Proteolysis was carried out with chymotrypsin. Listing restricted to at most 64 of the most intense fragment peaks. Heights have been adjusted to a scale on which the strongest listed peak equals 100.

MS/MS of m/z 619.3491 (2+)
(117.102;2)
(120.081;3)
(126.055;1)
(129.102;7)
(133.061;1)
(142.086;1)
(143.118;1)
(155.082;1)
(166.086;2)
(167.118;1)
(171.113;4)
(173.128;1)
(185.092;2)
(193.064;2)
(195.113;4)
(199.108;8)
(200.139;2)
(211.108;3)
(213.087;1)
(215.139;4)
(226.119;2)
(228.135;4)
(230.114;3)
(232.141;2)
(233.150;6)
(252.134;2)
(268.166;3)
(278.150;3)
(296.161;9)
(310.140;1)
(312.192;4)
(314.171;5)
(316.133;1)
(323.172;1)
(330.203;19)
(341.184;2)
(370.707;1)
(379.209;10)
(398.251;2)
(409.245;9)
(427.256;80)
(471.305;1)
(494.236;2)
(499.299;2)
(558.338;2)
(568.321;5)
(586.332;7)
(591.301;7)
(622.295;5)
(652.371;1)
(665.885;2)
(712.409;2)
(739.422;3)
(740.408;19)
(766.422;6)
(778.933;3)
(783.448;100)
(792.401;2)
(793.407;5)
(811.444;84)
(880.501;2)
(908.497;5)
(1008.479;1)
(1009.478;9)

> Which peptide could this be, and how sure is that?
RIQTSPGAPPTL
Confidence: 0.99

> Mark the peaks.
{"y2": 233.15, "y3": 330.20, "y4": 427.26, "y7": 652.37, "b3": 398.25, "b4": 499.30, "b5": 586.33, "b7": 740.41, "b7(2+)": 370.71, "b8": 811.44, "b9": 908.50, "y2-18": 215.14, "y3-18": 312.19, "y4-18": 409.25, "b5-18": 568.32, "a4": 471.31, "a5": 558.34, "a7": 712.41, "a8": 783.45, "a9": 880.50, "int PG": 155.08, "int PP-28": 167.12, "int PT-28": 171.11, "int SP": 185.09, "int PP": 195.11, "int PT": 199.11, "int PGA": 226.12, "int QT": 230.11, "int PPT-18": 278.15, "int PPT": 296.16, "int PGAP": 323.17}

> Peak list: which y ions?
y2, y3, y4 and y7.